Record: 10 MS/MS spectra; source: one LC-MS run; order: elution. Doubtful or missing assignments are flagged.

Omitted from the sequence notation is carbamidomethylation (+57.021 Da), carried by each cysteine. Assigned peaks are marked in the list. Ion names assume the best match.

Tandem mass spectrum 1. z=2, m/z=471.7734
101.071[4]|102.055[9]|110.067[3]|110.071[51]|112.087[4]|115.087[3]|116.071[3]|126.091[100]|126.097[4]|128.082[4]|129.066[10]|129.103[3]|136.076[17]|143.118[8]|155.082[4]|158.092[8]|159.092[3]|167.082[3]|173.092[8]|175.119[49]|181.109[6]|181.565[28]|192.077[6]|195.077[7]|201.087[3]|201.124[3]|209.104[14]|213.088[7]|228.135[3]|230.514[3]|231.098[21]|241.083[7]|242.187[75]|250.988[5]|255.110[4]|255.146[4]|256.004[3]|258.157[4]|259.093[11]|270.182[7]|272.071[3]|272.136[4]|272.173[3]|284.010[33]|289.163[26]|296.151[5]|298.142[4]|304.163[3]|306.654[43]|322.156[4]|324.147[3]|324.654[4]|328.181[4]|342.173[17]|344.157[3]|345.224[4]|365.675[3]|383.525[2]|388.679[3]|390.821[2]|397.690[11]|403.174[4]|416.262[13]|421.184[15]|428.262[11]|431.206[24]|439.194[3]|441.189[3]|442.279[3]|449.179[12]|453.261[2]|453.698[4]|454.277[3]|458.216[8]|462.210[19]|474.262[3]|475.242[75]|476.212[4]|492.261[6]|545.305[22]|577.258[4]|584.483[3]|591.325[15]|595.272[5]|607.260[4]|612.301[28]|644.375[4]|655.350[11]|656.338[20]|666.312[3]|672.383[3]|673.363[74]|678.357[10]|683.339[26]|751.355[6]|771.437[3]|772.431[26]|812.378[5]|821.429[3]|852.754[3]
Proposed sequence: none found

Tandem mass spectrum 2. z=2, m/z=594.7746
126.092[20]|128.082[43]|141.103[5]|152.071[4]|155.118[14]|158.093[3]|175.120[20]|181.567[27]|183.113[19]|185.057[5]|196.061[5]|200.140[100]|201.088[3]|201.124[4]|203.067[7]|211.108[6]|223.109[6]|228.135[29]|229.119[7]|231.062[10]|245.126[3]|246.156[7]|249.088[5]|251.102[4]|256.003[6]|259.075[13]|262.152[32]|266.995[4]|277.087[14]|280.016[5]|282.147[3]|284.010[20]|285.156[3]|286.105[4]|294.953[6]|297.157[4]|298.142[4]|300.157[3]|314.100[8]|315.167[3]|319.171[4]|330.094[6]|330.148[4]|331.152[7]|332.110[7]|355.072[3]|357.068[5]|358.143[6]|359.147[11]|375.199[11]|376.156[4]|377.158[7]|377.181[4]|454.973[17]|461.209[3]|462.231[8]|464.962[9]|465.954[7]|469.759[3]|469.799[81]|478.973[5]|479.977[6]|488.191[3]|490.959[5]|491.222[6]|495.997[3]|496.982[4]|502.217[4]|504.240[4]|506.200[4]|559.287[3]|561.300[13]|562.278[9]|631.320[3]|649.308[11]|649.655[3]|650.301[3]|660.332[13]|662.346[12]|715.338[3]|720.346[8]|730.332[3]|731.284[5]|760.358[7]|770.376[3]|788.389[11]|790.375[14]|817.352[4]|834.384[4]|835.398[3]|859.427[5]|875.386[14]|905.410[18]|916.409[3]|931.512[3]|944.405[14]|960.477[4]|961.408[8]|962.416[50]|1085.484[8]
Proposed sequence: unassigned

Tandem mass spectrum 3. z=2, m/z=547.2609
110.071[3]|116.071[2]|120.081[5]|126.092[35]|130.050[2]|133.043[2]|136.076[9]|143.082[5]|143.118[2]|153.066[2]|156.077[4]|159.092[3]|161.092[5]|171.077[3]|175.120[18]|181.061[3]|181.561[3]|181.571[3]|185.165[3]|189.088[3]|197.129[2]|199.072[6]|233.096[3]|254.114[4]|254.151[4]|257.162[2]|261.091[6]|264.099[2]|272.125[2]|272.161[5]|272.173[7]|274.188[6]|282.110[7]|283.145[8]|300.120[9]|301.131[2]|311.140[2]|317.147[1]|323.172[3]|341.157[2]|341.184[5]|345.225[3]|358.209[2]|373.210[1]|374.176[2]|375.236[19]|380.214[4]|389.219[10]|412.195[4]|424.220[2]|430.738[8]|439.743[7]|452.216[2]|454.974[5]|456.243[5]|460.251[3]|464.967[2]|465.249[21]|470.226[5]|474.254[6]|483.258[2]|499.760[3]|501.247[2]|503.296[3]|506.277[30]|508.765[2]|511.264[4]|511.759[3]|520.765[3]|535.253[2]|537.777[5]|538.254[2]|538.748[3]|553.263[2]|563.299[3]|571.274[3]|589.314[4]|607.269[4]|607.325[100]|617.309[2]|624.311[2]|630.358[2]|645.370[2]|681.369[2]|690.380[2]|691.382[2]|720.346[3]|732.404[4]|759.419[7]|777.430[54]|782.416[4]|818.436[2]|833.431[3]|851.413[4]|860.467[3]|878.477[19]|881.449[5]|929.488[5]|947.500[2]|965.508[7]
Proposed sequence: none found

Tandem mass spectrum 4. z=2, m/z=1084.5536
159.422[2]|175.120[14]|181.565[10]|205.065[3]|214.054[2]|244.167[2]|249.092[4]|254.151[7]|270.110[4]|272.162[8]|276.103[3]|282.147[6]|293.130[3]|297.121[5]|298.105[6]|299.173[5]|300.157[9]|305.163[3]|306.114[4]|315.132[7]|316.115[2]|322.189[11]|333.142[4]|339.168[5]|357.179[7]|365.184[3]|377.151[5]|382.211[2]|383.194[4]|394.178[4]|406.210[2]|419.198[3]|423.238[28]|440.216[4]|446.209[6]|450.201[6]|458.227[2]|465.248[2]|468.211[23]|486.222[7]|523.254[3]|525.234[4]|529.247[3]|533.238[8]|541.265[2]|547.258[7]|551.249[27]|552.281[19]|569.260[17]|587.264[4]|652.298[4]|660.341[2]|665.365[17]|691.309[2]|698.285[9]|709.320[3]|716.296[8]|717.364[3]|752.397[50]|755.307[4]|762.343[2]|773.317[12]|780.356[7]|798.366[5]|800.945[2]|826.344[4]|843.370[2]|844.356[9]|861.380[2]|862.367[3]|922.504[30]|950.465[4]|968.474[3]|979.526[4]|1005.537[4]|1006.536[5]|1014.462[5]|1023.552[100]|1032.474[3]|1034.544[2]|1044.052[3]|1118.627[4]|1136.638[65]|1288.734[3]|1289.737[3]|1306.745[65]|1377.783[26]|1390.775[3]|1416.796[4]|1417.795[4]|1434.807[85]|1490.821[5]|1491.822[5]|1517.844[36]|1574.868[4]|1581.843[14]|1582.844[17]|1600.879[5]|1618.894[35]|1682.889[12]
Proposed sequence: unknown

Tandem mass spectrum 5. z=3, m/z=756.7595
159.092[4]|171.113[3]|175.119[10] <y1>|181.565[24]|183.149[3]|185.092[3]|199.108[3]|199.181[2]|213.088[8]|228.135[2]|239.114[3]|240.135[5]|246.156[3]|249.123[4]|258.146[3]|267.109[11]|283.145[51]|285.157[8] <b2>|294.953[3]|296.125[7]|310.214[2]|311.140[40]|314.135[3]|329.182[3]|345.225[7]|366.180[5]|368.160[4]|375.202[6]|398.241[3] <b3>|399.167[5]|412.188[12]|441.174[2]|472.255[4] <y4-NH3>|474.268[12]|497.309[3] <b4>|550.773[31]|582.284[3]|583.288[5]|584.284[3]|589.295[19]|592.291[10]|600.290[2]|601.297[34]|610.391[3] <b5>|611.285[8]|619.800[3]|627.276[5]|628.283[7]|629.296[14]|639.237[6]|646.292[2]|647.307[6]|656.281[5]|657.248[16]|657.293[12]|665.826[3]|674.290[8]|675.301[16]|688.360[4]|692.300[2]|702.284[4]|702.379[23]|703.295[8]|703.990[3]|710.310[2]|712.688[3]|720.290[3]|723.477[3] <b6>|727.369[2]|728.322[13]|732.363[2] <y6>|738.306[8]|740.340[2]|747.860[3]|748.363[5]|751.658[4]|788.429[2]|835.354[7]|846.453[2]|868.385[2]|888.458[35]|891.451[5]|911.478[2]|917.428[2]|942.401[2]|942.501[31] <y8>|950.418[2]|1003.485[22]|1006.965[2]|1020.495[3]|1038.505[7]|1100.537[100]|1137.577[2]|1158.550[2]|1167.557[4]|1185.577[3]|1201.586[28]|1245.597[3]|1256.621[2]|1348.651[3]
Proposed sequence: NK(ac)IVLITSGGTTVPLENNTVR (tentative)

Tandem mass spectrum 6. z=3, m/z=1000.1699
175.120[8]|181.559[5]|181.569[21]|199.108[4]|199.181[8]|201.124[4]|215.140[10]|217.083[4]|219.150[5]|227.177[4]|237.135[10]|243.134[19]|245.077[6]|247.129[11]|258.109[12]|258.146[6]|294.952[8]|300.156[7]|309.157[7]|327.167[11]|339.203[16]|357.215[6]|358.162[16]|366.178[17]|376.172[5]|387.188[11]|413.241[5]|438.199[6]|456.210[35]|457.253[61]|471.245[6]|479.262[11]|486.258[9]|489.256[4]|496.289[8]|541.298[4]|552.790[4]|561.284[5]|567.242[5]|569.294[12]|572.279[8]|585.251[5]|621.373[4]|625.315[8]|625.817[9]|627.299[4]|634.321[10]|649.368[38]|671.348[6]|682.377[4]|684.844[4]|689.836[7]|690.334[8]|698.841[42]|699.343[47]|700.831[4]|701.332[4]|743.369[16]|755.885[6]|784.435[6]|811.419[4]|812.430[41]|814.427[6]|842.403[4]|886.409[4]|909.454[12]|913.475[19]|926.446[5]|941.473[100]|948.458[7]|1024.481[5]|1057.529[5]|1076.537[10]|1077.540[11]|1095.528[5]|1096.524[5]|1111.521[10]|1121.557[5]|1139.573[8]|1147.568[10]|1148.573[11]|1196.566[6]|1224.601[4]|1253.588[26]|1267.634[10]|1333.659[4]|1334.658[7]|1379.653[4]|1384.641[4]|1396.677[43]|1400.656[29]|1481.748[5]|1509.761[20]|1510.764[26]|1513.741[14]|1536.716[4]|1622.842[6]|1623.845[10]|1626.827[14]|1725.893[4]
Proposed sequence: no reliable match

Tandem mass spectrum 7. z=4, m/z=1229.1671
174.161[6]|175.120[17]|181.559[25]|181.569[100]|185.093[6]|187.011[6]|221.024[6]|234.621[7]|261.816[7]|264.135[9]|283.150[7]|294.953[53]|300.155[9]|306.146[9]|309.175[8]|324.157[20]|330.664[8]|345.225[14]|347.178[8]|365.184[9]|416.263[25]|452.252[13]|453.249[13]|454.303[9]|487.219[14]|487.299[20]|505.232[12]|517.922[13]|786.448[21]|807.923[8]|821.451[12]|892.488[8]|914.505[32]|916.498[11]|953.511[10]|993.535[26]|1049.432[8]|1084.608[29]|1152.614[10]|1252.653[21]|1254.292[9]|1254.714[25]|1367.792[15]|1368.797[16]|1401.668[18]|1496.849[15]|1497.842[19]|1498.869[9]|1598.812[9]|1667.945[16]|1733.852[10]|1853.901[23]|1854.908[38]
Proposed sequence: none found

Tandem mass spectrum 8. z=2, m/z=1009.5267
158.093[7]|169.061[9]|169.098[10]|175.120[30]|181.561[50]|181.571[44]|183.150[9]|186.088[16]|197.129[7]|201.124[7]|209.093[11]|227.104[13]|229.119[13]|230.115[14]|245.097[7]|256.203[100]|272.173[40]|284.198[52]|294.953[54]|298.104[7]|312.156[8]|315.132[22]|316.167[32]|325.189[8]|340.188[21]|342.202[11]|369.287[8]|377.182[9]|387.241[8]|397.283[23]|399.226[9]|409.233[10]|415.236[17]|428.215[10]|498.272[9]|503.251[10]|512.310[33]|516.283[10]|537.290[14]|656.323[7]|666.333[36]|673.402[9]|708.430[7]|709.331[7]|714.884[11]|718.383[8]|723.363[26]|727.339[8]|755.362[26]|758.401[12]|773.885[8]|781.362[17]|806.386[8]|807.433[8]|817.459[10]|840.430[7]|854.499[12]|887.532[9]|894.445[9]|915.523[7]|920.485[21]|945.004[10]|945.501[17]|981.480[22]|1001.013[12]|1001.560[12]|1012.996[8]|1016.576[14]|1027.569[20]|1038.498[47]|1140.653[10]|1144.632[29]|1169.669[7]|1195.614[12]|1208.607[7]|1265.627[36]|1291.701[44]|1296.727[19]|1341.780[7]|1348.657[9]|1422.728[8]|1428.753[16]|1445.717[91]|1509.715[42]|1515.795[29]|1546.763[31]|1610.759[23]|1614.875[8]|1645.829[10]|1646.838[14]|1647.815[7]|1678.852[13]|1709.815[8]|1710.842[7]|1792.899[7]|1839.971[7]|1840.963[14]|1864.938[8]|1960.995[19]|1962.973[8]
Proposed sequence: unidentified

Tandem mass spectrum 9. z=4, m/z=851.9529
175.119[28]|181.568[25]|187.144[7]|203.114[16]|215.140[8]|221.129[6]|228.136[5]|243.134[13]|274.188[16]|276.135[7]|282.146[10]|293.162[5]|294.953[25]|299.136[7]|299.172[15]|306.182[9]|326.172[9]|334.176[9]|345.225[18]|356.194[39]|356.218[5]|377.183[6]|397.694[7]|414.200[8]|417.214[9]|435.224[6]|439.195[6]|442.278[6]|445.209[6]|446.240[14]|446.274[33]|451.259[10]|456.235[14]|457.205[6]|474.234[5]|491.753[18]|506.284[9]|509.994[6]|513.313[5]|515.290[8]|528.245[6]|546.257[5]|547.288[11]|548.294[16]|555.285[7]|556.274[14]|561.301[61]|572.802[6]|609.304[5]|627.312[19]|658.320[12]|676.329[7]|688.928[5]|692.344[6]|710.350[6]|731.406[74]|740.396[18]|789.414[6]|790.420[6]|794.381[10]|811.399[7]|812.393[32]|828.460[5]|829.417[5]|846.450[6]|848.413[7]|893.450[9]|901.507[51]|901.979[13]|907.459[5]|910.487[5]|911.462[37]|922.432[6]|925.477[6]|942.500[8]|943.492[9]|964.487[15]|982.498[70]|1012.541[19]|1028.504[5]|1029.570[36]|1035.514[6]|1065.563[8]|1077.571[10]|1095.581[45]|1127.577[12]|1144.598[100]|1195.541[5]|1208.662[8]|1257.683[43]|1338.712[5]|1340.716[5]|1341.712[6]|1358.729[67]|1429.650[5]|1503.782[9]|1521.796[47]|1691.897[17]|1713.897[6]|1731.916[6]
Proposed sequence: none found

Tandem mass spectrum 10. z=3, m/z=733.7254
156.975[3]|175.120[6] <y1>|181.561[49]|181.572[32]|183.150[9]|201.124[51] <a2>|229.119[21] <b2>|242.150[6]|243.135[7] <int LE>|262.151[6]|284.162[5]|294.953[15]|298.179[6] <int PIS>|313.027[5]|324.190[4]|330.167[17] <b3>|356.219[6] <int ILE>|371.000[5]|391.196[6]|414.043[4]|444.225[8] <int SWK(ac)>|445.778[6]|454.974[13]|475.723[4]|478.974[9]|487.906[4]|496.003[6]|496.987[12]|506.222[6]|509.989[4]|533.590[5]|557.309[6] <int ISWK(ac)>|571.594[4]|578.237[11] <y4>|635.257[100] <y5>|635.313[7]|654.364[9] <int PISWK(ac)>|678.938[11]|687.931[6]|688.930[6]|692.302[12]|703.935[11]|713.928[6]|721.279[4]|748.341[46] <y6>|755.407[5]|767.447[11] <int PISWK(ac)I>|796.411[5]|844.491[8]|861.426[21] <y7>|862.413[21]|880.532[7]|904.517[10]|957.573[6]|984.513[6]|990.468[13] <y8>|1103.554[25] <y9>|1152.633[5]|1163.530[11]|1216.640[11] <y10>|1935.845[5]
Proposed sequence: DITPISWK(ac)ILELIGECNR (confident)

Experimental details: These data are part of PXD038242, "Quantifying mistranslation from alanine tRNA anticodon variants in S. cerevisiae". Biological source: Saccharomyces cerevisiae. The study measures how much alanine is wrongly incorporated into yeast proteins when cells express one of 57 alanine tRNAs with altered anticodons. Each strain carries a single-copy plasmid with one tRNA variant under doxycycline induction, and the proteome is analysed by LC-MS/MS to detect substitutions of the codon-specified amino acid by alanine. Experimental condition: material: cells; medium: medium lacking leucine and uracil. Proteins were cut into peptides with trypsin. Mass spectrometer: Orbitrap Eclipse. Fragmentation method: HCD.